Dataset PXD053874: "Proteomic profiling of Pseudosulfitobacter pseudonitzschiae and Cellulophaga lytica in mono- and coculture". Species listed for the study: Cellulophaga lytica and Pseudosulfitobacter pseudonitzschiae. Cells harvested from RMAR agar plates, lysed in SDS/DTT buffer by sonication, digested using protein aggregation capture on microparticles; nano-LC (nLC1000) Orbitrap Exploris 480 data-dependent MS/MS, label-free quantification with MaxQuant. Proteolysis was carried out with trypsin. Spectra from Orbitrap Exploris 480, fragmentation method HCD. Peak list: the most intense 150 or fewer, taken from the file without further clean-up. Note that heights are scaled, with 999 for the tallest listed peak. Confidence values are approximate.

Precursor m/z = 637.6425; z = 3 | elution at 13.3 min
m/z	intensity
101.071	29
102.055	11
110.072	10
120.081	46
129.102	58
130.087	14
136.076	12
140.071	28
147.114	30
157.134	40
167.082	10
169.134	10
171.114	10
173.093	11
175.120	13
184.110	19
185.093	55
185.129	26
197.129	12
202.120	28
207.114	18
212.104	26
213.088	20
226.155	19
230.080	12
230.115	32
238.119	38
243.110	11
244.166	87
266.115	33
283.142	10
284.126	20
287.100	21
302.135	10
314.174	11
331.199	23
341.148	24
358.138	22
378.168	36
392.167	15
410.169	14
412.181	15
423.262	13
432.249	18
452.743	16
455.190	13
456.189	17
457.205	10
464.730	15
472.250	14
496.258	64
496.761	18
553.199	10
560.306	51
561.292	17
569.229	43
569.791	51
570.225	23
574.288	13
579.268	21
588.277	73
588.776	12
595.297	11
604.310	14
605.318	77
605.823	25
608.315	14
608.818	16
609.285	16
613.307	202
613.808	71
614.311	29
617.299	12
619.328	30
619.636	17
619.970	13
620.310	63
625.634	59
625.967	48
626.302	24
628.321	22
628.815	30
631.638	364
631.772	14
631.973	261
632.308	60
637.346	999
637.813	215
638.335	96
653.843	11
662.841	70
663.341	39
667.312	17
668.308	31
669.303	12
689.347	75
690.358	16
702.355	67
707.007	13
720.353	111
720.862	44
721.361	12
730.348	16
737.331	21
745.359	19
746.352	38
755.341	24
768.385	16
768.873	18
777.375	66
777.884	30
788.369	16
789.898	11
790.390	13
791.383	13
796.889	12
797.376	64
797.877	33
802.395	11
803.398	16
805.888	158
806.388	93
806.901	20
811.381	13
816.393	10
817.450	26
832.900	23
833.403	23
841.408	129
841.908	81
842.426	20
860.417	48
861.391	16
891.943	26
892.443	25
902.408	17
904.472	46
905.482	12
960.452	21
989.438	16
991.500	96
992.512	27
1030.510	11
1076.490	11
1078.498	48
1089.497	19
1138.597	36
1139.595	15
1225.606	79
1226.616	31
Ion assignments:
m/z 101.071: a1
m/z 102.055: imm(E)
m/z 120.081: imm(F)
m/z 129.102: y1-H2O
m/z 130.087: y1-NH3
m/z 147.114: y1
m/z 167.082: SP-H2O internal
m/z 173.093: TA internal
m/z 185.093: SP internal
m/z 202.120: a2
m/z 212.104: b2-H2O
m/z 213.088: b2-NH3
m/z 226.155: y2-H2O
m/z 230.080: ND internal
m/z 230.115: b2
m/z 243.110: AGN internal
m/z 244.166: y2
m/z 283.142: b3-H2O
m/z 284.126: b3-NH3
m/z 287.100: GND internal
m/z 302.135: DVS internal
m/z 314.174: y3-NH3
m/z 331.199: y3
m/z 341.148: b4-NH3
m/z 358.138: AGND internal
m/z 432.249: y4
m/z 452.743: y9^2
m/z 455.190: b5-NH3
m/z 496.258: y10^2
m/z 496.761: y10^2 13C
m/z 560.306: y6
m/z 569.229: b6-H2O
m/z 569.791: y11^2
m/z 570.225: b6-NH3
m/z 604.310: y12-H2O^2
m/z 613.307: y12^2
m/z 613.808: y12^2 13C
m/z 614.311: y12^2 13C2
m/z 631.638: precursor-H2O^3
m/z 631.973: precursor-H2O^3 13C
m/z 632.308: precursor-H2O^3 13C2
m/z 653.843: y13-H2O^2
m/z 662.841: y13^2
m/z 663.341: y13^2 13C
m/z 667.312: b13-H2O^2
m/z 668.308: b7-H2O
m/z 689.347: y7
m/z 720.353: y14^2
m/z 755.341: b8-H2O
m/z 768.385: y15-H2O^2
m/z 768.873: y15-NH3^2
m/z 777.375: y15^2
m/z 777.884: y15^2 13C
m/z 796.889: y16-H2O^2
m/z 797.376: y16-NH3^2
m/z 797.877: y16-NH3^2 13C
m/z 805.888: y16^2
m/z 806.388: y16^2 13C
m/z 817.450: y8
m/z 832.900: y17-NH3^2
m/z 833.403: y17-NH3^2 13C
m/z 841.408: y17^2
m/z 841.908: y17^2 13C
m/z 891.943: y18^2
m/z 892.443: y18^2 13C
m/z 902.408: b9-H2O
m/z 904.472: y9
m/z 905.482: y9 13C
m/z 989.438: b10-H2O
m/z 991.500: y10
m/z 1225.606: y12
m/z 1226.616: y12 13C
First choice: QTAGNDVSFSSKEGATSPK (0.99)
PTMs: none | Mass error: +2.1 ppm | Explained intensity: 53% | Backbone bonds with an ion: 17 of 18 | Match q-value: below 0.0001 | Observed mass: 1909.906 Da | Order not fixed by the main ion series: G14-A15